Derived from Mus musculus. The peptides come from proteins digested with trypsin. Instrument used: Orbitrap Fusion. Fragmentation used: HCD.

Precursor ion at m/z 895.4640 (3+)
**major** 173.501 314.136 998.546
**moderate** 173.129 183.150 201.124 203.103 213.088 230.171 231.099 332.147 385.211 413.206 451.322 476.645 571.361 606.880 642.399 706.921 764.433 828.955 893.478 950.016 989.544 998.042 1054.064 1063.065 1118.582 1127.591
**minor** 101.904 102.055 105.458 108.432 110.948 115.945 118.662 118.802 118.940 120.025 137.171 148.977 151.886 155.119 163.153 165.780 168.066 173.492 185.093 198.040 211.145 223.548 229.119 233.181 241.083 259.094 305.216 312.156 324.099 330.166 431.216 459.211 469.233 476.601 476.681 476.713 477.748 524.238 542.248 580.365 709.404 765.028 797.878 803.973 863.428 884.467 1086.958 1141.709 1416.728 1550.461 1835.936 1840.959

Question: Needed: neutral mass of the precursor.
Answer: Neutral mass: 2683.370 Da; formula: (m/z − 1.00728) × 3.

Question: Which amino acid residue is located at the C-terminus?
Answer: Lysine, i.e. K.

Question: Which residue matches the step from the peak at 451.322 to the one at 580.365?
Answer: Observed difference: 129.043. Matching residue: glutamate (E). Residue mass: 129.043.

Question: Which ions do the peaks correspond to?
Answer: 998.546 [y(12)²⁺], 314.136 [b(3)-H2O], 231.099 [b(2)], 893.478 [y(10)²⁺], 706.921 [y(7)²⁺], 203.103 [a(2)], 332.147 [b(3)], 1127.591 [y(14)²⁺], 828.955 [y(9)²⁺], 606.880 [y(5)²⁺], 451.322 [y(1)], 413.206 [b(4)-H2O], 642.399 [y(6)²⁺], 201.124 [internal TV], 173.129 [internal TV-CO], 950.016 [y(11)²⁺], 1054.064 [y(13)-H2O²⁺], 1118.582 [y(14)-H2O²⁺], 571.361 [y(4)²⁺], 989.544 [y(12)-H2O²⁺], 213.088 [b(2)-H2O], 764.433 [y(8)²⁺], 183.150 [internal PL-CO], 1063.065 [y(13)²⁺], 709.404 [y(3)], 1141.709 [y(4)], 580.365 [y(2)], 211.145 [internal PL], 542.248 [b(5)-H2O], 259.094 [internal EE], 459.211 [internal ETVE], 241.083 [internal EE-H2O], 884.467 [y(10)-H2O²⁺], 312.156 [internal ETV-H2O], 431.216 [b(4)], 229.119 [internal VE], 305.216 [cleaved tag], 330.166 [internal ETV], 469.233 [internal EEPL], 102.055 [E immonium]

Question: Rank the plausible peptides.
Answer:
1) TETVEEPLEEDEAAK(tmtpro)EEK(tmtpro) (99%)

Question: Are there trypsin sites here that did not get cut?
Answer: 1 in total, after K15.

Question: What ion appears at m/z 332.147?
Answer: m/z: 332.147 | Ion: b(3) | Description: the first 3 residues (TET), charge 1+

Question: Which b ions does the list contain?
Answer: b2, b3 and b4.

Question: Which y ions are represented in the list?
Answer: y1, y2, y3, y4, y5, y6, y7, y8, y9, y10, y11, y12, y13 and y14.